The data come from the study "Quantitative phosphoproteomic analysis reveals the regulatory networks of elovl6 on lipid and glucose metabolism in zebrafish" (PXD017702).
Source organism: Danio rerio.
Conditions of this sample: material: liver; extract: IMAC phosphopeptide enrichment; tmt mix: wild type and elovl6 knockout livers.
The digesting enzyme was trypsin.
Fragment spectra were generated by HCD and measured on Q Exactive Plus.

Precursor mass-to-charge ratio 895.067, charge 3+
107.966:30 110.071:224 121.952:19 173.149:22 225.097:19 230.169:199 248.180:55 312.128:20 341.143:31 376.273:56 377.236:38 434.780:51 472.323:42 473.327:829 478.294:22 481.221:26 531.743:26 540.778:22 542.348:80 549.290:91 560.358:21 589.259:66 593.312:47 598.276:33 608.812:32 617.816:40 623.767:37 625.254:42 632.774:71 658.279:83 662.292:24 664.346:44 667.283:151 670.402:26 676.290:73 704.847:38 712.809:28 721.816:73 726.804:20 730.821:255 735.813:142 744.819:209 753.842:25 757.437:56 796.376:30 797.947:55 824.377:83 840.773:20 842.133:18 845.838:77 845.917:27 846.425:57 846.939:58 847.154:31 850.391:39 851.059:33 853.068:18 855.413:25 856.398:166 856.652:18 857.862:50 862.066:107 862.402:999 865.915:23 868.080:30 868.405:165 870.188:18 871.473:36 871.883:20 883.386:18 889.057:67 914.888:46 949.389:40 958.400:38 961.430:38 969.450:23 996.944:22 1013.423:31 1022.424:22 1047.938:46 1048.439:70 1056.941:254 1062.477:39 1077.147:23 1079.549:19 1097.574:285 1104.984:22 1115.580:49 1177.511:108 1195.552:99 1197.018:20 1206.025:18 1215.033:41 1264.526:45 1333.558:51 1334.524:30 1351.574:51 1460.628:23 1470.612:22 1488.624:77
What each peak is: 376.273 y1, 473.327 y2, 855.413 y5, 969.450 y6, 1195.552 y8, 598.276 y8++, 753.842 y11++, 377.236 b1, 593.312 b3, 664.346 b4, 824.377 b5, 961.430 b6, 481.221 b6++, 1062.477 b7, 531.743 b7++, 1177.511 b8, 589.259 b8++, 1264.526 b9, 632.774 b9++, 1351.574 b10, 676.290 b10++, 1488.624 b11, 744.819 b11++, 857.862 b13++, 914.888 b14++, 958.400 b15++, 1022.424 b16++, 542.348 y3-H3PO4, 670.402 y4-H3PO4, 757.437 y5-H3PO4, 871.473 y6-H3PO4, 1097.574 y8-H3PO4, 549.290 y8-H3PO4++, 617.816 y9-H3PO4++, 704.847 y11-H3PO4++, 996.944 y16-H3PO4++, 1104.984 y18-H3PO4++, 623.767 b9-H2O++, 1333.558 b10-H2O, 667.283 b10-H2O++, 1470.612 b11-H2O, 735.813 b11-H2O++, 949.389 b15-H2O++, 1013.423 b16-H2O++, 1056.941 b17-H3PO4++, 1460.628 a11, 862.402 prec-H3PO4+++, 889.057 prec-H2O+++, 225.097 SH internal, 312.128 SSH internal, 341.143 PEN internal, 110.071 imm(H), 230.169 whole tag
Top candidate: [TMT6plex]-FSEAC[Carbamidomethyl]HTDSSHPENSQS[Phospho]PK[TMT6plex]
Probability: 0.90
Other possibilities: [TMT6plex]-FSEAC[Carbamidomethyl]HTDSSHPENS[Phospho]QSPK[TMT6plex] - 0.10
The site of the modification is ambiguous.
Modifications: a TMT 6/10/11-plex tag on the N-terminus, carbamidomethylation on C5, phosphorylation on S17 and a TMT 6/10/11-plex tag on K19
Molecular formula: C103[13C]8H170N29[15N]2O42PS
Share of listed intensity explained: 71%
Bonds covered: 16 of 18
From protein: Angiogenic factor with G patch and FHA domains 1 isoform X1 (aggf1, A0A8M9PIC1)
Organism: Danio rerio